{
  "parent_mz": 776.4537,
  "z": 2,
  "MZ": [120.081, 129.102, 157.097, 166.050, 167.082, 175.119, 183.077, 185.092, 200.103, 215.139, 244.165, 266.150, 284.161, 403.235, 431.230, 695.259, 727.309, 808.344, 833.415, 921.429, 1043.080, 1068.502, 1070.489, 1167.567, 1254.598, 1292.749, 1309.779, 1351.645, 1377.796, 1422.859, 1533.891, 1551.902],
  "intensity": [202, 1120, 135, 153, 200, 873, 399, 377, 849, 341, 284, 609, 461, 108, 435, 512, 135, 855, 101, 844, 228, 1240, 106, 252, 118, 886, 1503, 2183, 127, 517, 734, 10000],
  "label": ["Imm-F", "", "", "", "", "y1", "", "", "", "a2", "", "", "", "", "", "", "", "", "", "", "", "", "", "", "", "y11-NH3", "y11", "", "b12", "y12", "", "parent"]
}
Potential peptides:
* ELPPQLLSRFPVR, probability 90%
Theoretical neutral mass: 1550.8933 Da
Mass error: -0.3 ppm
Explained intensity: 54%
Bonds covered: 3 of 12
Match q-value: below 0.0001
Protein match: Putative NorQ like ATPase (NVIE_017710, A0A060HLD6)
Position in protein: 160-172
Precursor neutral mass: 1550.893 Da
Order not shown by the fragments: P3-V12

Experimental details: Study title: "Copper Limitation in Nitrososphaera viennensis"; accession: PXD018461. In terms of species, the sample is from Nitrososphaera viennensis EN76. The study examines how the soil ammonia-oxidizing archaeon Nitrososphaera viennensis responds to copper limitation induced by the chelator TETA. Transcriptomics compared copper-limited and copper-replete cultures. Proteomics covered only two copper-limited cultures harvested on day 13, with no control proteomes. Conditions of this sample: strain: EN76; material: cells; treatment: copper limitation (TETA chelator); time: 13 days; extract: TRIzol protein extract. The proteins had been digested by trypsin. The instrument was Q Exactive Plus. Fragments with a clear isotope pattern were recalculated as singly charged ions.